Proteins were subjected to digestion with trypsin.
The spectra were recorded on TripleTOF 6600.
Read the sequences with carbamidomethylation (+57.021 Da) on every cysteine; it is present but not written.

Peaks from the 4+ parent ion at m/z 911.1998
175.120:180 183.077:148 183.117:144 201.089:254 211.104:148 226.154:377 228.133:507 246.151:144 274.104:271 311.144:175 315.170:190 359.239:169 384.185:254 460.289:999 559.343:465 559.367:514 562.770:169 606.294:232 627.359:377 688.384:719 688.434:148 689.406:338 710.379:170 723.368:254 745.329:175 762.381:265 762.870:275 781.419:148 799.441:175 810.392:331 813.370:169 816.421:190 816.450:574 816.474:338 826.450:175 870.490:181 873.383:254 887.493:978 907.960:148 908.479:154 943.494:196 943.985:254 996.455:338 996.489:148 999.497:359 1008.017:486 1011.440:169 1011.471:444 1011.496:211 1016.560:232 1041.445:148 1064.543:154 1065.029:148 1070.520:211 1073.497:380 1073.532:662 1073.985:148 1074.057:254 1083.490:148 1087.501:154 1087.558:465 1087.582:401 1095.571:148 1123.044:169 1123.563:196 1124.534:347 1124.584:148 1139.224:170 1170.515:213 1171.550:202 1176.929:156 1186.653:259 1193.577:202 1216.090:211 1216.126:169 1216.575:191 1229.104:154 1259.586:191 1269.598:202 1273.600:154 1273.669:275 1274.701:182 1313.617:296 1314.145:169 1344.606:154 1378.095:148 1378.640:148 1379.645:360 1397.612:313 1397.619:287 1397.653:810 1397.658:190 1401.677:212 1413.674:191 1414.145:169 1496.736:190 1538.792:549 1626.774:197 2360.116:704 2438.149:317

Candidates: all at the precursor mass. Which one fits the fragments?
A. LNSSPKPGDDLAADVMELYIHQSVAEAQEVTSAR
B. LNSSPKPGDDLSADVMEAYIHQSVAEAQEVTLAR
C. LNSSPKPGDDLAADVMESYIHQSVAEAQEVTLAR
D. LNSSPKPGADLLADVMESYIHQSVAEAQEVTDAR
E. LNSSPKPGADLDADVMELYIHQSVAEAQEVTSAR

B
Per candidate, the matched b and y ions number 12 for A, 36 for B, 28 for C, 8 for D and 8 for E.

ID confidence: 99%
Explained peaks: 460.289 is y4, 887.493 is y8, 1397.653 is b14, 688.384 is y6, 2360.116 is y21, 1073.532 is y19^2, 816.450 is y7, 1538.792 is y14, 559.367 is y5, 228.133 is b2, 1008.017 is y18^2, 1011.471 is b10, 1087.582 is y10, 226.154 is internal PK, 627.359 is b6, 1379.645 is b14-18, 999.497 is y9-17, 1124.534 is b11, 2438.149 is b23-18, 1313.617 is b25^2, 1273.669 is y12, 274.104 is internal SAD, 1186.653 is y11, 201.089 is internal EA, 384.185 is b4-18, 943.985 is y17^2 13C, 606.294 is b12^2, 1016.560 is y9, 1070.520 is y10-17, 1216.090 is y22^2, 1171.550 is y21-18^2, 1269.598 is b24-17^2, 1193.577 is b12-18, 943.494 is y17^2, 1123.563 is y20^2 13C, 1216.575 is y22^2 13C, 1259.586 is y23^2, 1413.674 is b27^2, 315.170 is b3, 1496.736 is b15, 870.490 is y8-17, 175.120 is y1, 799.441 is y7-17, 826.450 is y15^2, 359.239 is y3, 562.770 is b11^2, 1123.044 is y20^2, 1176.929 is y33^3, 1064.543 is y19-18^2, 211.104 is b2-17, 183.077 is internal EA-18, 781.419 is b8, 907.960 is y16^2, 1065.029 is y19-17^2, 1378.095 is b26^2, 246.151 is y2